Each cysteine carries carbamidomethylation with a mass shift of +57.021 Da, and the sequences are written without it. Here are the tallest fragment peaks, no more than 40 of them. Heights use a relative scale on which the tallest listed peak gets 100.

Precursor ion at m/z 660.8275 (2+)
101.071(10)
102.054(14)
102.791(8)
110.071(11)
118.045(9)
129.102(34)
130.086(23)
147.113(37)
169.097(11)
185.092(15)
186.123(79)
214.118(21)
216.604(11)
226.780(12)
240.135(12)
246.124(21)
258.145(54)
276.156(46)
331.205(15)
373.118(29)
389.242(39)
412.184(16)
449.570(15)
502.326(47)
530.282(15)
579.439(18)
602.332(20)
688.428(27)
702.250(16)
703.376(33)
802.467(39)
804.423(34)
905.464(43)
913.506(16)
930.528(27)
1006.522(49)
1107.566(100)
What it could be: {"ENM(+15.99)QNSVLIEK": "99%"}
Modified residues: oxidation on M3
Chemical formula: C54H93N15O21S
Precursor mass error: +1.0 ppm
Matched intensity: 46%
Protein match: Heat shock protein 75, putative (TGME49_292920, A0A125YFW3)
Position in protein: 490-500
Organism: Toxoplasma gondii
Precursor neutral mass: 1319.640 Da
Order not shown by the fragments: E1-M3, S6-V7
Identified fragments:
101.071(10) [Q immonium]
102.054(14) [a1]
102.791(8) [none]
110.071(11) [none]
118.045(9) [none]
129.102(34) [y1-H2O]
130.086(23) [y1-NH3]
147.113(37) [y1]
169.097(11) [none]
185.092(15) [none]
186.123(79) [none]
214.118(21) [none]
216.604(11) [none]
226.780(12) [none]
240.135(12) [none]
246.124(21) [none]
258.145(54) [y2-H2O]
276.156(46) [y2]
331.205(15) [none]
373.118(29) [b3-H2O]
389.242(39) [y3]
412.184(16) [none]
449.570(15) [none]
502.326(47) [y4]
530.282(15) [y9-H2O(2+)]
579.439(18) [none]
602.332(20) [none]
688.428(27) [y6]
702.250(16) [b6-H2O]
703.376(33) [none]
802.467(39) [y7]
804.423(34) [none]
905.464(43) [none]
913.506(16) [y8-NH3]
930.528(27) [y8]
1006.522(49) [none]
1107.566(100) [none]
Probably mixed in: NVTTTTTGDVVGR (2+, m/z 660.84): b2 (214.118), y7 (703.376), y8 (804.423), y9 (905.464), y10 (1006.522), y11 (1107.566)

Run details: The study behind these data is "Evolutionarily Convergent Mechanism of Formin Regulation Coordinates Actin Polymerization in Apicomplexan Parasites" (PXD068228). Sample species: Toxoplasma gondii ME49. The proteins had been digested by trypsin. Instrument used: Orbitrap Eclipse.